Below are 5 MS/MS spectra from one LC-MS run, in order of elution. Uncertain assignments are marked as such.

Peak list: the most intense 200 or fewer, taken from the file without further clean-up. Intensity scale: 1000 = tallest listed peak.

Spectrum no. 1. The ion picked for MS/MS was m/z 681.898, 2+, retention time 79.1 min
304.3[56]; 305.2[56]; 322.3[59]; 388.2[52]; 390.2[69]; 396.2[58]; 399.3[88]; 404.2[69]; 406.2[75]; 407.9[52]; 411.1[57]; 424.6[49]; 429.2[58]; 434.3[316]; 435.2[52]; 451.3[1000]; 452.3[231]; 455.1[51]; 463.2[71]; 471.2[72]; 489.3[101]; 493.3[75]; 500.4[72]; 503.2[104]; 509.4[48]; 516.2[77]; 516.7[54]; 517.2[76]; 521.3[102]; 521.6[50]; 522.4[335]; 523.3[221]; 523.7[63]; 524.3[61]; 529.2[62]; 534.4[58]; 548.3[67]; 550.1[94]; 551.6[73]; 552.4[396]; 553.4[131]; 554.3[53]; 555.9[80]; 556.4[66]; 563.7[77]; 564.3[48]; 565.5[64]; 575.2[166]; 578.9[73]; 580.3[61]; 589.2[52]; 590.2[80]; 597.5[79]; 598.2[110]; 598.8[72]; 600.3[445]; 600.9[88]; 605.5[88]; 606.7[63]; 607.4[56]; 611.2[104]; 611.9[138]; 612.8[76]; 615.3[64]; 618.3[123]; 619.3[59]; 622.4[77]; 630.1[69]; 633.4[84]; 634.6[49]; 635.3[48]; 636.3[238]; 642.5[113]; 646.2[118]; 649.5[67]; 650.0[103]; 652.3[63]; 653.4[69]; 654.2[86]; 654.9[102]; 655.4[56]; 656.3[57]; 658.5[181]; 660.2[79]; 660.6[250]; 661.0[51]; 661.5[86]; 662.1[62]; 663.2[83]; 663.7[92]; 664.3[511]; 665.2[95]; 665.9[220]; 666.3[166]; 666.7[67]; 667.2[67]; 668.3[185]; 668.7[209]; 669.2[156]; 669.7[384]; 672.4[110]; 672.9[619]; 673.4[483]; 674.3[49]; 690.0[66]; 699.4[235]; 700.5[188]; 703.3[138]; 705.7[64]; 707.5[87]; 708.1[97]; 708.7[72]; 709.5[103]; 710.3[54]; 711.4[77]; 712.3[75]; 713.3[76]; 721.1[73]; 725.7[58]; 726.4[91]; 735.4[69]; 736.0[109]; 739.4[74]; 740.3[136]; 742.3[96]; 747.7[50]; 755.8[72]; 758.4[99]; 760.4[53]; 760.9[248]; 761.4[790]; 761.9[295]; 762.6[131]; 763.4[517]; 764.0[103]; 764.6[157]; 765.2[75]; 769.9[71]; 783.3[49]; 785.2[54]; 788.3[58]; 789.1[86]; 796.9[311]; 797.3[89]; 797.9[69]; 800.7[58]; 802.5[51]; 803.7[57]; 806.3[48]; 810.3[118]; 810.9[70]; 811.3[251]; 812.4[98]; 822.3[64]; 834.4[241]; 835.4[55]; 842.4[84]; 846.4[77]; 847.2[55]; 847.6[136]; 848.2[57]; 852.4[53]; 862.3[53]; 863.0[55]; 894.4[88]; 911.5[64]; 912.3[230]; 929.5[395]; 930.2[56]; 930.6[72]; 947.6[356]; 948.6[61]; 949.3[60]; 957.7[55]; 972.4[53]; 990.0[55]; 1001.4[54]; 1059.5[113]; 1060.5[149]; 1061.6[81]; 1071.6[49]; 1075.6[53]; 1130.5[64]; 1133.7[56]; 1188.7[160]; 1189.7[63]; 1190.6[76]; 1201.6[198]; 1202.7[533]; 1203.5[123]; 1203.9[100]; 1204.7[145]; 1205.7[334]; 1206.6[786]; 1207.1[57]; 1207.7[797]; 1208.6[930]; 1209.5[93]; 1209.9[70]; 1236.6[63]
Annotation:
- y5+, 600.3
- y7+, 842.4
- y8+, 929.5
- b1+, 434.3
- b2+, 521.3
- b4+, 763.4
- b5+, 834.4
- b6+, 947.6
- b7+, 1060.5
- b8+, 1188.7
- y6-H2O+, 711.4
- y8-H2O+, 911.5
- b2-H2O+, 503.2
- a1+, 406.2
- a2+, 493.3
- p-H2O++, 672.9
- b1+ isotope, 435.2
- b5+ isotope, 835.4
- b6+ isotope, 948.6
- b7+ isotope, 1061.6
- b8+ isotope, 1189.7
Sequences that fit: {"[+304.2071]-ESLEALLQR": 0.85}

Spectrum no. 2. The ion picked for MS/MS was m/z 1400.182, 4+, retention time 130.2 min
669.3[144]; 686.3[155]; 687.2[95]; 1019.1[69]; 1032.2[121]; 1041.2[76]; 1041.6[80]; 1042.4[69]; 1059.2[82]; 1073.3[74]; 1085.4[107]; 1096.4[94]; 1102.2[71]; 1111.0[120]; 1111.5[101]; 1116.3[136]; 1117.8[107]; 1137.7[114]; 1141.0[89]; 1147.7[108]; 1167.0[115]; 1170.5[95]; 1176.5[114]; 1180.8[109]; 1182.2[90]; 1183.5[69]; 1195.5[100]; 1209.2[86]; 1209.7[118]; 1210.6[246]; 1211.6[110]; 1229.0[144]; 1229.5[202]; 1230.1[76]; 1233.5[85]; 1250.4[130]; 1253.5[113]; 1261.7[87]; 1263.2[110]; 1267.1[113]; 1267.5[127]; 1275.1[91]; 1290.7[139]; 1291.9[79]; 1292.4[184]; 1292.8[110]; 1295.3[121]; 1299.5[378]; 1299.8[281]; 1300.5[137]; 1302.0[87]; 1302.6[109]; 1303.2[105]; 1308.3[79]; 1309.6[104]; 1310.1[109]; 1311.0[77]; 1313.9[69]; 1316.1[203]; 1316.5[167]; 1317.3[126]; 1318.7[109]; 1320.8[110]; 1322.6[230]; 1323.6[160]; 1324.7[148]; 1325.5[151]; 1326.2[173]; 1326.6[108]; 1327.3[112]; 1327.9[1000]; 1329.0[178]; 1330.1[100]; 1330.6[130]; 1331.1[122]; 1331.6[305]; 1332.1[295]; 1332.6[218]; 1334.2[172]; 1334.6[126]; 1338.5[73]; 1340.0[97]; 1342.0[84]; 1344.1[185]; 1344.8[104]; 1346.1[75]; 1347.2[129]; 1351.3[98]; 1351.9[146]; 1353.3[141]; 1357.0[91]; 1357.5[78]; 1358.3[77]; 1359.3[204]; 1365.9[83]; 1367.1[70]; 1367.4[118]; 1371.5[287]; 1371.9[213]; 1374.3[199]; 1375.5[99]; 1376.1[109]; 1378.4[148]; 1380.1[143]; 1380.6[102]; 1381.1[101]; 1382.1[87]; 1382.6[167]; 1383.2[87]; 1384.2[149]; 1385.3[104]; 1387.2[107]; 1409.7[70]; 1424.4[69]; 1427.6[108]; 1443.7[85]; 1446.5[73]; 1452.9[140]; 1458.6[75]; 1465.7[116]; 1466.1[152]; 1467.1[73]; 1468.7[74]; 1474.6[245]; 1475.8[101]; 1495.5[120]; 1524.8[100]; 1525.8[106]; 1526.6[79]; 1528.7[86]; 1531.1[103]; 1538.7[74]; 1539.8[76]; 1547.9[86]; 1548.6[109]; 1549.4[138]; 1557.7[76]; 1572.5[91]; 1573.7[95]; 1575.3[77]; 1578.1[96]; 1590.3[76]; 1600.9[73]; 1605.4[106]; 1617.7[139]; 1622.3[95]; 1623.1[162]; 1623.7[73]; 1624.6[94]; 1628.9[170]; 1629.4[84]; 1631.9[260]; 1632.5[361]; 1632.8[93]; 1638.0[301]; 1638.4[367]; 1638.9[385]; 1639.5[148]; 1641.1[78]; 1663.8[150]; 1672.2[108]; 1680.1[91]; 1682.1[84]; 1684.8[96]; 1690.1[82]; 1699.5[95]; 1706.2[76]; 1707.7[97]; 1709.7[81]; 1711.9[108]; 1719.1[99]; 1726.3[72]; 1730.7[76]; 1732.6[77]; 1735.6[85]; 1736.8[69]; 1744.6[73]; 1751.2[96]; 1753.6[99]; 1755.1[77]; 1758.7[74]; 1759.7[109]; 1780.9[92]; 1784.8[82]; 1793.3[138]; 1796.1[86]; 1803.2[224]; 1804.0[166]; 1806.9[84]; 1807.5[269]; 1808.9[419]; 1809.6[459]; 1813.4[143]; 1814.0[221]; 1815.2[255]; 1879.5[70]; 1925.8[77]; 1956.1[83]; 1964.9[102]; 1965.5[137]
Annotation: -
Sequences that fit: no confident match

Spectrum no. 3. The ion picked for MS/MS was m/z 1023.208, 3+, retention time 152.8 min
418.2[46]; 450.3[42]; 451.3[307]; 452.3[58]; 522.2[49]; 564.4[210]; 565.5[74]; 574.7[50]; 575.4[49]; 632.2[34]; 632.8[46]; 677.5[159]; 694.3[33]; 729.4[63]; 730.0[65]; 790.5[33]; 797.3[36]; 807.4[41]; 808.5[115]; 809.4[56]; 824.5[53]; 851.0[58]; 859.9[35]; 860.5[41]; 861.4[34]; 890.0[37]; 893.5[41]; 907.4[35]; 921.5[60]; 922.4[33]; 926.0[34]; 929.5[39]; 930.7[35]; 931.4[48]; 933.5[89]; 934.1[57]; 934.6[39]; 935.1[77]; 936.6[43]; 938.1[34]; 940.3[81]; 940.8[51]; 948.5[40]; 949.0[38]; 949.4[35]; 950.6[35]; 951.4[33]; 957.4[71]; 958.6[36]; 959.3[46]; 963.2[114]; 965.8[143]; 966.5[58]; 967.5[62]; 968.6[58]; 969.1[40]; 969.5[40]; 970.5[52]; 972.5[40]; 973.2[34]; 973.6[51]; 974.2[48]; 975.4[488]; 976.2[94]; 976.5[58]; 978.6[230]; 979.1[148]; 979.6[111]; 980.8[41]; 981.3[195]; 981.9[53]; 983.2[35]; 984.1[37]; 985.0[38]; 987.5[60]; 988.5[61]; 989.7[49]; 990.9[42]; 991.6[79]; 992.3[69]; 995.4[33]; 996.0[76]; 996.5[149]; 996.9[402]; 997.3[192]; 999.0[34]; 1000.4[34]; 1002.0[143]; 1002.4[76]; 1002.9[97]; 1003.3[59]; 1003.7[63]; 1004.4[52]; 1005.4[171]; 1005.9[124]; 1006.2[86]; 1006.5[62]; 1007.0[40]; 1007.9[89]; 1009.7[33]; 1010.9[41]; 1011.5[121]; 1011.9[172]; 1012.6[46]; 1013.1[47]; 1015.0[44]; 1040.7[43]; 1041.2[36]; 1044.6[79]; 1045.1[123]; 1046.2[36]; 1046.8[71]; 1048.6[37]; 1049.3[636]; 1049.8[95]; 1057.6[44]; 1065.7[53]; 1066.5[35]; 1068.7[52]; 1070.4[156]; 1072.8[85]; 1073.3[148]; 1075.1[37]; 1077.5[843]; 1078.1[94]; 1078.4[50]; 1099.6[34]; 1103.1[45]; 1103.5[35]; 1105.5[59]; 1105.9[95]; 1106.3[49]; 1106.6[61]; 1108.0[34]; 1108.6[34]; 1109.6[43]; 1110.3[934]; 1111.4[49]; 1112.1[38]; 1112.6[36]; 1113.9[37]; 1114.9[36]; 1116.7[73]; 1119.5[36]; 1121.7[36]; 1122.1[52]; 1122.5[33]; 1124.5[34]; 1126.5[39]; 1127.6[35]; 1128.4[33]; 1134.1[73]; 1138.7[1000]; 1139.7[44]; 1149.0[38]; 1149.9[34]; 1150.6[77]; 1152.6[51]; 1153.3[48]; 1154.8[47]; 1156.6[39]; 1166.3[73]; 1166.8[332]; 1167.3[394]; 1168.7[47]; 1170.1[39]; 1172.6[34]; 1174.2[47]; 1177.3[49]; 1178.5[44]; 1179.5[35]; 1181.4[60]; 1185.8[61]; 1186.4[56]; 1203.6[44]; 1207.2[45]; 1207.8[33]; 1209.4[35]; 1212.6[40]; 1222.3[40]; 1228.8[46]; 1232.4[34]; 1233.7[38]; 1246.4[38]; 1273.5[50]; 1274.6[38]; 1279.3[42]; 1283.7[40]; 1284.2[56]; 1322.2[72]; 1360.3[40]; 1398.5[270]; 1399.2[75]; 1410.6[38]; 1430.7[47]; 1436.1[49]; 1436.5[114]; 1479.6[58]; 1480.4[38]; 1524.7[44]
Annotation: -
Sequences that fit: unidentified

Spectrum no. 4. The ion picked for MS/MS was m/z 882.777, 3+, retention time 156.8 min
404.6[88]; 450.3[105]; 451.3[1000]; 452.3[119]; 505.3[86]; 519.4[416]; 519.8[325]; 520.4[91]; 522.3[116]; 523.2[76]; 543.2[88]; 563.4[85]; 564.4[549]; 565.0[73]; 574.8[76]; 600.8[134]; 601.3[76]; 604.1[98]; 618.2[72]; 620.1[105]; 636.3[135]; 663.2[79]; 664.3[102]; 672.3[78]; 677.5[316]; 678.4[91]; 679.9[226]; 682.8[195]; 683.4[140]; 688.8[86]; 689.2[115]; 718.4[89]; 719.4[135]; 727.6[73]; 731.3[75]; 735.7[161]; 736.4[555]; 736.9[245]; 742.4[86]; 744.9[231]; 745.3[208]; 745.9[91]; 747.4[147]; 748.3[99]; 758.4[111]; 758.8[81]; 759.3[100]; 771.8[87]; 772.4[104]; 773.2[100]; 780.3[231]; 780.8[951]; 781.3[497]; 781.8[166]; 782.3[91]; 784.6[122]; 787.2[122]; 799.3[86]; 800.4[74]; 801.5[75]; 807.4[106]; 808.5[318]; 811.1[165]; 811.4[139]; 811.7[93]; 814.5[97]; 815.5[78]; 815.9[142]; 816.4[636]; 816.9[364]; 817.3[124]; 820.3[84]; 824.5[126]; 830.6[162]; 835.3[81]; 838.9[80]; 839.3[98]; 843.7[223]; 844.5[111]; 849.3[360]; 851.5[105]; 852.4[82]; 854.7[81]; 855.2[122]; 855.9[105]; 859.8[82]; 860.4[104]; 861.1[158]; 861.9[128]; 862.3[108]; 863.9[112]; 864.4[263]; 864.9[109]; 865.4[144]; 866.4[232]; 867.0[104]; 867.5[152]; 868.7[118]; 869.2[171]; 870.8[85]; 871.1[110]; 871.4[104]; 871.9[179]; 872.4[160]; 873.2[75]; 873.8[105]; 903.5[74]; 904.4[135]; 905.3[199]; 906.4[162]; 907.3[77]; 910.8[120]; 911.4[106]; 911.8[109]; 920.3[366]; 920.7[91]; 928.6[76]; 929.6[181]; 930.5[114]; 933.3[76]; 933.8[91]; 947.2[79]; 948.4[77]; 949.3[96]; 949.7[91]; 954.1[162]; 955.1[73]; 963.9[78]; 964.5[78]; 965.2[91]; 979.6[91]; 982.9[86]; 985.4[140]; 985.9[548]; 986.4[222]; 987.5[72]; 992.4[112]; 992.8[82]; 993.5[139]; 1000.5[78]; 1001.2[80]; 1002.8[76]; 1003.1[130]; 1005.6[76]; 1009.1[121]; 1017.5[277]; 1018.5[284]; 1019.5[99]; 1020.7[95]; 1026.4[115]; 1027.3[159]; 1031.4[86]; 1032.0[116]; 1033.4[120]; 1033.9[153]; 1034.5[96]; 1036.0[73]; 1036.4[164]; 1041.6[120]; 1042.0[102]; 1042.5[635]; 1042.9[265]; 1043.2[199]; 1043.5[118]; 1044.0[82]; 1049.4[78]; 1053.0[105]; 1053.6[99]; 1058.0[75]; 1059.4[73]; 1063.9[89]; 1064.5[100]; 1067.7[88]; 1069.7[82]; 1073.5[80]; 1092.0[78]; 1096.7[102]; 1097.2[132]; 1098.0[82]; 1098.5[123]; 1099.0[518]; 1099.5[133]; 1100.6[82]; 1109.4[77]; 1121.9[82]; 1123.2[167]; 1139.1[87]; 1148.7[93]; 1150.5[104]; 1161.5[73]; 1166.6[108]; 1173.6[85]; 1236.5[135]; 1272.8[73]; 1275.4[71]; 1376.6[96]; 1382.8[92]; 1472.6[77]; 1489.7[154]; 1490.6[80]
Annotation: -
Sequences that fit: no reliable match

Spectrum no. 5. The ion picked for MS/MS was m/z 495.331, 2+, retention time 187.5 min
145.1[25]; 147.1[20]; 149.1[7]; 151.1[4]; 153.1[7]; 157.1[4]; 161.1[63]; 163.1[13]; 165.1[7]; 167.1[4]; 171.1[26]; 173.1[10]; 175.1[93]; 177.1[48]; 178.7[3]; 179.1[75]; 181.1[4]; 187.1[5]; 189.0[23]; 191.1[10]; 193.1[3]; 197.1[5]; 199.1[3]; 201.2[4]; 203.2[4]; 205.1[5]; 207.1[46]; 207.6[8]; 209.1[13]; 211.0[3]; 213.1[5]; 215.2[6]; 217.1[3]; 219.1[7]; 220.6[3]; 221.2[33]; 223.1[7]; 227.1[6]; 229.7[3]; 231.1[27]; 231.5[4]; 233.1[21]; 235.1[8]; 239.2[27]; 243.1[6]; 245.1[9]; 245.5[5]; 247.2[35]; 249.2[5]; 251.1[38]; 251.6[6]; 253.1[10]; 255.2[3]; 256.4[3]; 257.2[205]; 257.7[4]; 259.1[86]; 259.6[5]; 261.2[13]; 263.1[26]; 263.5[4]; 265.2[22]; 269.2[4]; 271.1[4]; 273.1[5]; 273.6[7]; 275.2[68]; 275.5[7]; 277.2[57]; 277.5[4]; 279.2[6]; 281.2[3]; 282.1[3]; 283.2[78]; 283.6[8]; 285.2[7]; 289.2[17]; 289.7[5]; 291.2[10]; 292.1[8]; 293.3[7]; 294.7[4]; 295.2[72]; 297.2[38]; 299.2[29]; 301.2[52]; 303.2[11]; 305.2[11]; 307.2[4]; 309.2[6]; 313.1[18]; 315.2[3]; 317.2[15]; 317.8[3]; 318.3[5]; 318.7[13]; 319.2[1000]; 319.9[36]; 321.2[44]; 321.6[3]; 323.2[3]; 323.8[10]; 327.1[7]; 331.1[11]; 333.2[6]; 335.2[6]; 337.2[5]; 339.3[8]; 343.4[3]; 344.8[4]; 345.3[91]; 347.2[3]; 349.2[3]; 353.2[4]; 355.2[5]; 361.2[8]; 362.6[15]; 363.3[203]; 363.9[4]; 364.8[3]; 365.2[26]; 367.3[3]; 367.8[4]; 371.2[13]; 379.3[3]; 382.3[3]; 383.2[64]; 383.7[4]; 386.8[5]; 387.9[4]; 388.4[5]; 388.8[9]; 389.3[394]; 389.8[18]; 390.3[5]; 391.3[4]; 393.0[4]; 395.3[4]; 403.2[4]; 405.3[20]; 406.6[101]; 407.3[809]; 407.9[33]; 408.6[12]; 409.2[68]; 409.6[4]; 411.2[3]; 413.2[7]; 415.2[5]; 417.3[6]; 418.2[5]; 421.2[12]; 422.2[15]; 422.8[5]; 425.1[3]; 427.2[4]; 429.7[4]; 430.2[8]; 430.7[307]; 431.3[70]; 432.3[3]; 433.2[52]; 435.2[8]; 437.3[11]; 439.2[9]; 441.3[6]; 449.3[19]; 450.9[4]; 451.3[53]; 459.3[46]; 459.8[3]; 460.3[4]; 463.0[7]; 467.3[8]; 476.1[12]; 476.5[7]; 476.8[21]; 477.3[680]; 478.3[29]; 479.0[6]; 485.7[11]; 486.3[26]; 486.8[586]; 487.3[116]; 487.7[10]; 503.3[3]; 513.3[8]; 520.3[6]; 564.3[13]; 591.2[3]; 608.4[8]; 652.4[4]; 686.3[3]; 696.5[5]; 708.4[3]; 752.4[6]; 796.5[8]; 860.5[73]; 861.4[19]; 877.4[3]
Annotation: -
Sequences that fit: no peptide assigned

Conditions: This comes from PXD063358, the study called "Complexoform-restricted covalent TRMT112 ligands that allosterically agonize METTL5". The analysed material came from Homo sapiens. Sample details: strain: Ramos; material: cells; extract: streptavidin enrichment of probe-labelled proteins (protein-directed ABPP); method: TMT multiplex, MS3, Orbitrap; multiplexed conditions: DMSO or competitors FWG-1A, FWG-1B, FWG-2A, FWG-2B (50 µM, 3 h) followed by alkyne probes FWG-3A, FWG-3B, FWG-4A, FWG-4B (10 µM, 1 h); fraction: 07. Protease for the digest: trypsin. Tandem mass spectra were obtained by CID. The fragment scans are low resolution (about ±0.5 m/z).